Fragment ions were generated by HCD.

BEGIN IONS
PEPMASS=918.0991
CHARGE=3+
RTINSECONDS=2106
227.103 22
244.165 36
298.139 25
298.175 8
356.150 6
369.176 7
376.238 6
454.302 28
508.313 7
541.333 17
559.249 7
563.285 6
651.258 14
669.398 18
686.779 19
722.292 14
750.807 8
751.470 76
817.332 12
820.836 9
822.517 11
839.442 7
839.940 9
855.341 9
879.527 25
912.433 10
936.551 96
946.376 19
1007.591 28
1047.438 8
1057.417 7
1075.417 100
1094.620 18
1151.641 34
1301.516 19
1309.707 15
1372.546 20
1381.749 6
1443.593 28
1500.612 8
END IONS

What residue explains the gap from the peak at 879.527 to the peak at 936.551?
The observed gap, 57.024, agrees with the residue mass of glycine (G), 57.021.

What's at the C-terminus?
K, that is, lysine.

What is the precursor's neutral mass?
By the relation M = (m/z − 1.00728) × 3, M is 2751.275 Da.

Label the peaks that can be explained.
244.165 y2 +PK; 454.302 y4 +PL; 541.333 y5 +S; 751.470 y7 +PL; 376.238 y7^2; 822.517 y8 +A; 879.527 y9 +G; 936.551 y10 +G; 1007.591 y11 +A; 1094.620 y12 +S; 1151.641 y13 +G; 1309.707 y15 +GT; 839.442 y19^2; 559.249 b5; 817.332 b7 +EE; 946.376 b8 +E; 1075.417 b9 +E; 1301.516 b11 +PE; 651.258 b11^2; 1372.546 b12 +A; 686.779 b12^2; 1443.593 b13 +A; 722.292 b13^2; 1500.612 b14 +G; 750.807 b14^2; 1057.417 b9-H2O; 820.836 b16-H2O^2; 912.433 precursor-NH3^3; 227.103 int EP; 298.139 int PEA; 298.175 int PLS; 369.176 int PEAA; 508.313 int PLSPL; 839.940 y19^2 13C

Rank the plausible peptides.
RSGEEEEEEPEAAGTGSAGGAPLSPLPK (prob. 99%)

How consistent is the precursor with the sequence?
Compared with the calculated m/z (918.1018), the error amounts to -2.9 ppm.

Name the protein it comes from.
Dystrophia myotonica WD repeat-containing protein (DMWD, Q09019), residues 396 to 423.

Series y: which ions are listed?
y2, y4, y5, y7, y8, y9, y10, y11, y12, y13, y15 and y19.

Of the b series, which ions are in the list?
b5, b7, b8, b9, b11, b12, b13 and b14.